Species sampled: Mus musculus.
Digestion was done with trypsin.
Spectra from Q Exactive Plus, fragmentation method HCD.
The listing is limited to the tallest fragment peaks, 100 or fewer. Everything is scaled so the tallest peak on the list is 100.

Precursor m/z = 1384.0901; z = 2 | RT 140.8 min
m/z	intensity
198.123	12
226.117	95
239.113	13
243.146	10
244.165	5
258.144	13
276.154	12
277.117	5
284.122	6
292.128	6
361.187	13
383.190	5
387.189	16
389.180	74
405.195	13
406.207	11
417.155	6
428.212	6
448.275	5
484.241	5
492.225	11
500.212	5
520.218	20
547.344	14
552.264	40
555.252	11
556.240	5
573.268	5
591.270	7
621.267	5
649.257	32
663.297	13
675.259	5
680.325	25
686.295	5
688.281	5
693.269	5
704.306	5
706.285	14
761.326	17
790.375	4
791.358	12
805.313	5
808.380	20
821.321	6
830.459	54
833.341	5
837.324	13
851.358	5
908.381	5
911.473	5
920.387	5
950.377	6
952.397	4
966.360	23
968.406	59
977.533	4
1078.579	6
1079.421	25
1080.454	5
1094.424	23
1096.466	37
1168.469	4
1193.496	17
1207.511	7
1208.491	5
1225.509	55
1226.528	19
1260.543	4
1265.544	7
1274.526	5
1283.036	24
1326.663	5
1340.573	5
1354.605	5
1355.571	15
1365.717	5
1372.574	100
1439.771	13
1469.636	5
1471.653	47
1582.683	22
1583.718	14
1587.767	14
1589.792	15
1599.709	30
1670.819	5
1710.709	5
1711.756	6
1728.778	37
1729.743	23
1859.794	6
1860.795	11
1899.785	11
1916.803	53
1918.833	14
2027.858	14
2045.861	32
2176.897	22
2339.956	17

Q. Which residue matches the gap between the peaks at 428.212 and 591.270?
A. Taking the difference yields 163.058, in agreement with tyrosine (Y), residue mass 163.063.

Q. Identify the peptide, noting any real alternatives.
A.
#1 TTPQYMEGMEQVFEQC[+57.0215]QQFEEK (almost certain)

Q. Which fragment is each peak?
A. y2 (276.154), y3 (405.195), y4 (552.264), y5 (680.325), y6 (808.380), y7 (968.406), y8 (1096.466), y9 (1225.509), y10 (1372.574), y11 (1471.653), y12 (1599.709), y13 (1728.778), y14 (1859.794), y15 (1916.803), y16 (2045.861), y17 (2176.897), y18 (2339.956), y20++ (1283.036), b4 (428.212), b5 (591.270), b7 (851.358), b8 (908.381), b10 (1168.469), y2-H2O (258.144), y3-H2O (387.189), y5-NH3 (663.297), y6-H2O (790.375), y6-NH3 (791.358), y9-H2O (1207.511), y9-NH3 (1208.491), y10-NH3 (1355.571), y12-NH3 (1582.683), y13-H2O (1710.709), y15-NH3 (1899.785), y16-H2O (2027.858), y17-NH3++ (1080.454), y20-NH3++ (1274.526), b5-H2O (573.268), b6-H2O (704.306), b7-H2O (833.341), int PQ-CO (198.123), int PQ (226.117), int FE (277.117), int QY (292.128), int PQY (389.180), int QC[+57.0215]Q (417.155), int PQYM (520.218), int PQYMEG (706.285), y14 isotope (1860.795)

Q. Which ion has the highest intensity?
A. It is y10 at m/z 1372.574: the last 10 residues (FEQCQQFEEK), charge 1+.

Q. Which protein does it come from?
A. Protein kinase C and casein kinase substrate in neurons protein 1 (Pacsin1, Q61644), residues 216 to 237.